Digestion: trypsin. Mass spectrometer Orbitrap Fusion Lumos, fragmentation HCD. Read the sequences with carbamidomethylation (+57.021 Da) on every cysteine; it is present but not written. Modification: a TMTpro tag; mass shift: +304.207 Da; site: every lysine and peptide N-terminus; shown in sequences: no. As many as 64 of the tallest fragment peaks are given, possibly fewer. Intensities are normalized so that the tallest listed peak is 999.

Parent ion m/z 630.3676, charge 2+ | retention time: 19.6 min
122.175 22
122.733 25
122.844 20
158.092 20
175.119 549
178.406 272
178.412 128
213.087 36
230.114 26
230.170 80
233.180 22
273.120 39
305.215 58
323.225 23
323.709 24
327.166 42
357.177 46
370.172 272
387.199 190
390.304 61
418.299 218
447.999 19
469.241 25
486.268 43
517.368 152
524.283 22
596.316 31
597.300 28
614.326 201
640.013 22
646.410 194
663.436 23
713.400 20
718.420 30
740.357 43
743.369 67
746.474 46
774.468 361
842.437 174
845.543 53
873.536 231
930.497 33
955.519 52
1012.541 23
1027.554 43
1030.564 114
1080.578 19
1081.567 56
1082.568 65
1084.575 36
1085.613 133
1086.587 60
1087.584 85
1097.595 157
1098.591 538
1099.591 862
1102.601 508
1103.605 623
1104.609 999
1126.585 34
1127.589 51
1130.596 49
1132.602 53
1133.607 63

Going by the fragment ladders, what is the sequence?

For precursor m/z 630.3676 and charge 2+: neutral mass 1258.721 Da.

Stepping through the y ions from the C-terminus, beginning from water plus a proton (19.018):
y1 175.119: +156.101 = R
y3 387.199: +212.080 = a gap that fits D + P (order open)
y4 486.268: +99.069 = V
y5 614.326: +128.058 = Q
y6 743.369: +129.043 = E
y7 842.437: +99.068 = V
How far from the last y ion to MH+? 417.29 = L/I with the terminal +304.21

b series from the N-terminal end, starting value H+ (1.007):
b1 418.299: +417.292 = L/I with the terminal +304.21
b2 517.368: +99.069 = V
b3 646.410: +129.042 = E
b4 774.468: +128.058 = Q
b5 873.536: +99.068 = V
b7 1085.613: +212.077 = a gap that fits D + P (order open)
From the last b ion to the whole peptide (MH+, less water): 156.10 = R

Result: LVEQV(212.077 Da)R, incomplete where a mass is shown. Read L as L or I.

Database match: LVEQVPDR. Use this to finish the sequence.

- PD: calculated 212.080, observed 212.077
The peptide's calculated mass is 1258.721 Da.

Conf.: near certain, 99%
Peak identities: {"158.09": "y1-NH3", "175.12": "y1", "273.12": "y2-NH3", "305.22": "intact tag", "357.18": "VEQ internal", "370.17": "y3-NH3", "387.20": "y3", "390.30": "a1", "418.30": "b1", "469.24": "y4-NH3", "486.27": "y4", "517.37": "b2", "596.32": "y5-H2O", "597.30": "y5-NH3", "614.33": "y5", "646.41": "b3", "743.37": "y6", "746.47": "a4", "774.47": "b4", "842.44": "y7", "845.54": "a5", "873.54": "b5", "1085.61": "b7"}